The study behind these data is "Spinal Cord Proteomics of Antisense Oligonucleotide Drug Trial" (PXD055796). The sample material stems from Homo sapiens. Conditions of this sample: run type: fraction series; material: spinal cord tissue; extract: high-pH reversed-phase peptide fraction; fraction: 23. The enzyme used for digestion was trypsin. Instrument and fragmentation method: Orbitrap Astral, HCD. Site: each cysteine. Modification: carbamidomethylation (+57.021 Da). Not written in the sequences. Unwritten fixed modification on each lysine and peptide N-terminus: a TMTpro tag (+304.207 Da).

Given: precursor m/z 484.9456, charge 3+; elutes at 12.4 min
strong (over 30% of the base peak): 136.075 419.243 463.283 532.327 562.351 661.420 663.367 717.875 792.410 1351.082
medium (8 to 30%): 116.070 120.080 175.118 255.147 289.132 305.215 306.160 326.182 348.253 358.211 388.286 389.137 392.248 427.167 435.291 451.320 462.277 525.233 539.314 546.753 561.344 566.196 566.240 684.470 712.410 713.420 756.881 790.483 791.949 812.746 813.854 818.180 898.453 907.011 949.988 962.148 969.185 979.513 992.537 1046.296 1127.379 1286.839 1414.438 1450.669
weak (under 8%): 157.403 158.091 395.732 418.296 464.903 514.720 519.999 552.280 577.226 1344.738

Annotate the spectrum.
175.118: y1
306.160: y2
419.243: y3
532.327: y4
663.367: y5
792.410: y6
392.248: b1
463.283: b2
562.351: b3
661.420: b4
158.091: y1-NH3
289.132: y2-NH3
435.291: a2
305.215: intact tag

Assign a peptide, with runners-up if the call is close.
- SAVVEMLIMR | firm, 99%

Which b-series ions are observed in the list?
b1, b2, b3 and b4.

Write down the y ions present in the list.
y1, y2, y3, y4, y5 and y6.